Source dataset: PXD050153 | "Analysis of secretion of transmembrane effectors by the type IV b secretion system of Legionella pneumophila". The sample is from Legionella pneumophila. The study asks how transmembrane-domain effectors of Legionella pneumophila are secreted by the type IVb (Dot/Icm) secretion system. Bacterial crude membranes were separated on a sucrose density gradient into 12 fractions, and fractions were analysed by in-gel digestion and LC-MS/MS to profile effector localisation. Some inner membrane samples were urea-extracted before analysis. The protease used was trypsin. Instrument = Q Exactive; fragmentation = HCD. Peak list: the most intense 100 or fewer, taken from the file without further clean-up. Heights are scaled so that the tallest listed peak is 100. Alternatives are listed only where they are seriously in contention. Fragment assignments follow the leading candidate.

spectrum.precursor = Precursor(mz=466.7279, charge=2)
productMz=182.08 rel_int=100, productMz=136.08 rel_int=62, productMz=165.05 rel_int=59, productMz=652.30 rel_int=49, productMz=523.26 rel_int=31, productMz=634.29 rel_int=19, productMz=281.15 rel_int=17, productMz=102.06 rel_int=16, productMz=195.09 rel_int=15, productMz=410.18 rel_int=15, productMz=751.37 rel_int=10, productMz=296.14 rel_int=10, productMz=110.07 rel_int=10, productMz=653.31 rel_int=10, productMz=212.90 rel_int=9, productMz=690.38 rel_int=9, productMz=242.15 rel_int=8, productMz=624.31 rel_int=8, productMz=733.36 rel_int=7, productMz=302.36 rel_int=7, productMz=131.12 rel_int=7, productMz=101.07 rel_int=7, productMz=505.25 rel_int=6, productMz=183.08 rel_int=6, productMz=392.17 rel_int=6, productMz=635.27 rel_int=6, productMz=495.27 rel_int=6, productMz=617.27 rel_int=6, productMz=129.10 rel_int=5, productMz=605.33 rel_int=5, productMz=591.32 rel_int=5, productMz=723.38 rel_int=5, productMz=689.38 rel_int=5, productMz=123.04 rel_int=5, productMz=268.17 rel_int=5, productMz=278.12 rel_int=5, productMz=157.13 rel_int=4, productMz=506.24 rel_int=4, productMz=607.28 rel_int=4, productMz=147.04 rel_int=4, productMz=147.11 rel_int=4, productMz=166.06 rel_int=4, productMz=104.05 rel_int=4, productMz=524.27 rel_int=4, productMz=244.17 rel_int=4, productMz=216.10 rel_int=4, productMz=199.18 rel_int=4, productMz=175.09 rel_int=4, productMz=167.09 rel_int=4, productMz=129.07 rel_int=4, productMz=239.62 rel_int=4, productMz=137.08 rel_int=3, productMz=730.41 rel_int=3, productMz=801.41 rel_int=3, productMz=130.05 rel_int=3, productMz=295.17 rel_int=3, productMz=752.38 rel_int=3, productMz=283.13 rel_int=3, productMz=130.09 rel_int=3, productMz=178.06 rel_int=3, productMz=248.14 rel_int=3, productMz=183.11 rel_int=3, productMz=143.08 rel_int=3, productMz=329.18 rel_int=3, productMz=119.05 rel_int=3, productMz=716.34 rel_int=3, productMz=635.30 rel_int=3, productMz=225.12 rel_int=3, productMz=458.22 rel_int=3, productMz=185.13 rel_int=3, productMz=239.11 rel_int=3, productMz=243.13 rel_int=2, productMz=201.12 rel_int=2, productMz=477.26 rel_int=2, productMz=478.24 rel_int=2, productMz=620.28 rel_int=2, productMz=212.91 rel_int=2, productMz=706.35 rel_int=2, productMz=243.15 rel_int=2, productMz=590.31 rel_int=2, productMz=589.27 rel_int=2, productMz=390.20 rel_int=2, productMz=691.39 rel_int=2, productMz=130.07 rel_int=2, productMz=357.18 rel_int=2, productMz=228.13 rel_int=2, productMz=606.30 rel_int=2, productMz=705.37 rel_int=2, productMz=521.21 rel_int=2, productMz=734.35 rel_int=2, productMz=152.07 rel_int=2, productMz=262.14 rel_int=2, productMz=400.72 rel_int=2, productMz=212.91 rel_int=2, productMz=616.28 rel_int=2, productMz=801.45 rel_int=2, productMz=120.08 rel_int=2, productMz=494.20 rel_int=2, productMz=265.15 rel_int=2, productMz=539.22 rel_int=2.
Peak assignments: 182.08 [y1 +Y], 281.15 [y2 +V], 195.09 [b2 +GH], 296.14 [b3 +T], 410.18 [b4 +N], 523.26 [b5 +L], 652.30 [b6 +E], 751.37 [b7 +V], 278.12 [b3-18], 392.17 [b4-18], 505.25 [b5-18], 506.24 [b5-17], 634.29 [b6-18], 635.27 [b6-17], 733.36 [b7-18], 734.35 [b7-17], 167.09 [a2], 495.27 [a5], 624.31 [a6], 723.38 [a7], 216.10 [TN internal], 225.12 [LE-18 internal], 228.13 [NL internal], 239.11 [HT internal], 243.13 [LE internal], 329.18 [TNL internal], 357.18 [NLE internal], 458.22 [TNLE internal], 102.06 [imm E], 110.07 [imm H], 136.08 [imm Y], 137.08 [imm Y 13C], 183.08 [y1 13C], 524.27 [b5 13C], 635.30 [b6-18 13C], 653.31 [b6 13C], 752.38 [b7 13C]
First choice: GHTNLEVY (99%)
Explained intensity: 63%
Bonds covered: 6 of 7
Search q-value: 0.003
Neutral mass: 931.441 Da
Peptide ends: one end was not made by the enzyme